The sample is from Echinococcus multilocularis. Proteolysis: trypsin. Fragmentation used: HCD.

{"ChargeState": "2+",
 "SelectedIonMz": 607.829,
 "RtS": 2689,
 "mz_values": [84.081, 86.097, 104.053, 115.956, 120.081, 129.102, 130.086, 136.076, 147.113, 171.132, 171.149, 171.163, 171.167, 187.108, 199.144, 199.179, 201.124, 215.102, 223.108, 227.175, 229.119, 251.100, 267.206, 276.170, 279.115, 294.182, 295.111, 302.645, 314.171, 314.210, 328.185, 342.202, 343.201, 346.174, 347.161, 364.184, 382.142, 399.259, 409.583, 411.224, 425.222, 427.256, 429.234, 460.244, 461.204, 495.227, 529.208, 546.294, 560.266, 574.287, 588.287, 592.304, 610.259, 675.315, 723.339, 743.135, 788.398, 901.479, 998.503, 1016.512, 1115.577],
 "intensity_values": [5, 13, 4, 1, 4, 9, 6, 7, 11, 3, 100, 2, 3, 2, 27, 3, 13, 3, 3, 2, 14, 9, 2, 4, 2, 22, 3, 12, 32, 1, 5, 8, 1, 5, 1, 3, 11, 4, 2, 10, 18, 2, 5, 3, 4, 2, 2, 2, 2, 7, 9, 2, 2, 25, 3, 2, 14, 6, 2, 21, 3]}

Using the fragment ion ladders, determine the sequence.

Converting the precursor at m/z 607.829 (2+) to neutral mass gives 1213.643 Da.

The y series is read from the C-terminus and starts from water plus a proton (19.018):
y1 147.113: +128.095 = K
y2 294.182: +147.069 = F
y3 425.222: +131.040 = M
y4 588.287: +163.065 = Y
y5 675.315: +87.028 = S
y6 788.398: +113.083 = L/I
y7 901.479: +113.081 = L/I
y8 1016.512: +115.033 = D
y9 1115.577: +99.065 = V
Last y -> MH+ (whole peptide): 99.07 = V

b series, N-terminal residue first, counted from a proton (1.007):
b2 199.144: +198.137 = perhaps V + V
b3 314.171: +115.027 = D
b4 427.256: +113.085 = L/I

The match is the peptide VVDLISYMFK. Its calculated mass is 1213.642 Da. These steps cannot tell L from I.

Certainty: 0.99
Annotated peaks: 171.149 (a2+); 314.171 (b3+); 199.144 (b2+); 675.315 (y5+); 294.182 (y2+); 1016.512 (y8+); 425.222 (y3+); 229.119 (internal DL); 788.398 (y6+); 86.097 (imm(L/I)); 201.124 (internal IS); 382.142 (internal SYM); 147.113 (y1+); 129.102 (y1-H2O+); 588.287 (y4+); 342.202 (internal DLI); 136.076 (imm(Y)); 901.479 (y7+); 130.086 (y1-NH3+); 328.185 (internal VDL); 84.081 (imm(K-NH3)); 346.174 (internal ISY-H2O); 429.234 (internal DLIS); 120.081 (imm(F)); 276.170 (y2-H2O+); 399.259 (a4+); 104.053 (imm(M)); 364.184 (internal ISY); 295.111 (internal YM); 1115.577 (y9+); 215.102 (internal VD); 199.179 (internal LI-CO); 227.175 (internal LI); 998.503 (y8-H2O+); 495.227 (internal ISYM); 187.108 (internal VD-CO); 427.256 (b4+); 279.115 (internal MF); 529.208 (internal SYMF)